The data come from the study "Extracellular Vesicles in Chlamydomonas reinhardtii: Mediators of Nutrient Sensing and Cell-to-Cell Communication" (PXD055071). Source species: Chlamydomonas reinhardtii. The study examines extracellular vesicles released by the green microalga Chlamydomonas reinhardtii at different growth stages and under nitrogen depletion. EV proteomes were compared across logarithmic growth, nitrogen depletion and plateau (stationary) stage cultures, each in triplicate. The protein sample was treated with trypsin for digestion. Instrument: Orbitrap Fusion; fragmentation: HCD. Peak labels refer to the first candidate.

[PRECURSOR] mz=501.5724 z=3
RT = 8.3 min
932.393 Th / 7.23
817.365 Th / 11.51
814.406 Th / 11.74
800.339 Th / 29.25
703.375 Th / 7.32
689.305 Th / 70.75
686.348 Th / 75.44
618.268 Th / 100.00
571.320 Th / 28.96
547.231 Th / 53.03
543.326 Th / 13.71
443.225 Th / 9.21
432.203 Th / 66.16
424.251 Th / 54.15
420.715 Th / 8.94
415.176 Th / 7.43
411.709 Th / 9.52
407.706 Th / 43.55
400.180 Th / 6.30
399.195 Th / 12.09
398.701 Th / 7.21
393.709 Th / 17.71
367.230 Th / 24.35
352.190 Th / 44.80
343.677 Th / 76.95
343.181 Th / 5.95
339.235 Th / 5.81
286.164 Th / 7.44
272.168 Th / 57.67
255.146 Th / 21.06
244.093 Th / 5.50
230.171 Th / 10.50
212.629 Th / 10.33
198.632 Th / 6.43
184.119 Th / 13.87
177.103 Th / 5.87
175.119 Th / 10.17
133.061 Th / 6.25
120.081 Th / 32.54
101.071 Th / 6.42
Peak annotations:
m/z 175.119: y1 +R
m/z 432.203: y3 +C(cam)P
m/z 547.231: y4 +D
m/z 618.268: y5 +A
m/z 689.305: y6 +A
m/z 817.365: y7 +Q
m/z 932.393: y8 +D
m/z 367.230: b1 +(tmt)-H
m/z 184.119: b1(2+)
m/z 424.251: b2 +G
m/z 212.629: b2(2+)
m/z 571.320: b3 +F
m/z 286.164: b3(2+)
m/z 686.348: b4 +D
m/z 343.677: b4(2+)
m/z 814.406: b5 +Q
m/z 407.706: b5(2+)
m/z 443.225: b6(2+) +A
m/z 255.146: y2-NH3
m/z 415.176: y3-NH3
m/z 800.339: y7-NH3
m/z 400.180: y7-H2O(2+)
m/z 398.701: b5-H2O(2+)
m/z 399.195: b5-NH3(2+)
m/z 339.235: a1
m/z 543.326: a3
m/z 244.093: int(DQ)
m/z 101.071: immonium Q
m/z 120.081: immonium F
m/z 230.171: cleaved tag
Peptide: (tmt)-HGFDQAADC(cam)PR
Estimated confidence: secure
Other contenders: none in contention
PTMs: a TMT 6/10/11-plex tag on the N-terminus and carbamidomethylation on C9
Elemental formula: C60[13C]4H96N19[15N]O20S
Monoisotopic mass: 1501.6935 Da
Precursor error: +1.2 ppm
Share of listed intensity explained: 83%
Backbone bonds with an ion: 9 of 10
Measured neutral mass: 1501.695 Da
Order taken from the database: C9-P10